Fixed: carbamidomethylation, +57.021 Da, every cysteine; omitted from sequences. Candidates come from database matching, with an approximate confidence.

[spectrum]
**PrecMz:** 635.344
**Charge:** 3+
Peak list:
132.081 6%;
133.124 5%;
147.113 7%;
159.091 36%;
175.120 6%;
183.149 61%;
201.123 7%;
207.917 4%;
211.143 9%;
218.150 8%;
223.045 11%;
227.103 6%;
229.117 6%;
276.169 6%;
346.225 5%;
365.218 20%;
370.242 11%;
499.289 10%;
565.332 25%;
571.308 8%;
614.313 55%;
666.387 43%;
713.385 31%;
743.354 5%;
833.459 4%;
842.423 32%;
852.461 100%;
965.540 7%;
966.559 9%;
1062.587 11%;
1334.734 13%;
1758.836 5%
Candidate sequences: {"AAKVEDVEPIWTSLFAK": "99%"}
Molecular formula: C89H138N20O26 | Matched intensity: 85% | Bond coverage: 12 of 16 | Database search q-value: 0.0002 | Protein match: Large ribosomal subunit protein P1 (BJF96_g2626, A0A2J8FS10) | Position in protein: 33-49 | Observed mass: 1903.010 Da | Residues whose order the peaks leave open: A1-V4, S13-L14
Annotated peaks: y1 147.11, immonium W 159.09, internal PI-CO 183.15, y2-NH3 201.12, internal PI 211.14, y2 218.15, internal EP 227.10, internal VE 229.12, y3 365.22, b4 370.24, b5 499.29, y5 565.33, b6 614.31, y6 666.39, b7 713.39, b8 842.42, y7 852.46, y8 965.54, y9 1062.59

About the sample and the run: Sampled organism(s): Verticillium dahliae JR2. Sample conditions: strain: JR2; material: mycelium; medium: potato dextrose medium; time: 72 h growth; extract: GFP-Trap affinity pull-down. Proteolysis: trypsin. The instrument was Q Exactive HF. These are deconvoluted peaks, so an ion of higher charge, the precursor included, can appear at its 1+ m/z.